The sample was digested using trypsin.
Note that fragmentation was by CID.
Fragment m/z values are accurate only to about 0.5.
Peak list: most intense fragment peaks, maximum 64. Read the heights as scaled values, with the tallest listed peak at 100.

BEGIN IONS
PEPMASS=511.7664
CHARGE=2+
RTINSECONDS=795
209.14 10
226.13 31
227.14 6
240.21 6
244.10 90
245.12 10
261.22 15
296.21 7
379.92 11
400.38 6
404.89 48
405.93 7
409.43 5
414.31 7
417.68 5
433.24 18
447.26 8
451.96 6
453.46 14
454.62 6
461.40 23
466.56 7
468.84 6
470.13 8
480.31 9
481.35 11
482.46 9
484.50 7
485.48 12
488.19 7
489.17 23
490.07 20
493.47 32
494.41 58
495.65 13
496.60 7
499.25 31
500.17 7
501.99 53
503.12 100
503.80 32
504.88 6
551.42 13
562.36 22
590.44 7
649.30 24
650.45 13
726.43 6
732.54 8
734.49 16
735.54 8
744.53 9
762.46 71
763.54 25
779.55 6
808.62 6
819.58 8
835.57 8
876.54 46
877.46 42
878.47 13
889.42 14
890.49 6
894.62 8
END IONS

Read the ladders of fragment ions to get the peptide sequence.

The 2+ precursor ion, m/z 511.7664, has neutral mass 1021.518 Da.

y ladder, starting at 19.018 for water plus a proton, read from the C-terminus:
y2 261.22: +242.20 = tentatively E + L/I, or K/Q + N, order unknown
y4 461.40: +200.18 = tentatively A + E, or L/I + S, or T + V, order unknown
y5 590.44: +129.04 = E
Subtract the last y ion from the whole peptide (MH+): 432.09 = a gap (residues unknown)

The b series is read from the N-terminus and starts from a proton (1.007):
b 433.24: +432.23 = a gap (residues unknown)
b 562.36: +129.12 = E
b 649.30: +86.94 = S
b 762.46: +113.16 = L/I
b 876.54: +114.08 = N
Last b ion to whole peptide (MH+, less water): 127.97 = K/Q

Result: <gap 432.23>ESLN(K/Q), incomplete where a mass is shown. L is written for L/I.

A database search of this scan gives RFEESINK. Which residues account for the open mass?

RFE weighs 432.212, for the gap of 432.23.
Total: 1021.519 Da calculated, 1021.518 Da from the precursor.

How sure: 0.98
Peaks accounted for: 261.22 is y2; 433.24 is b3; 461.40 is y4; 503.12 is parent-H2O²⁺; 562.36 is b4; 590.44 is y5; 649.30 is b5; 650.45 is b5 M+1; 734.49 is a6; 744.53 is b6-H2O; 762.46 is b6; 763.54 is b6 M+1; 876.54 is b7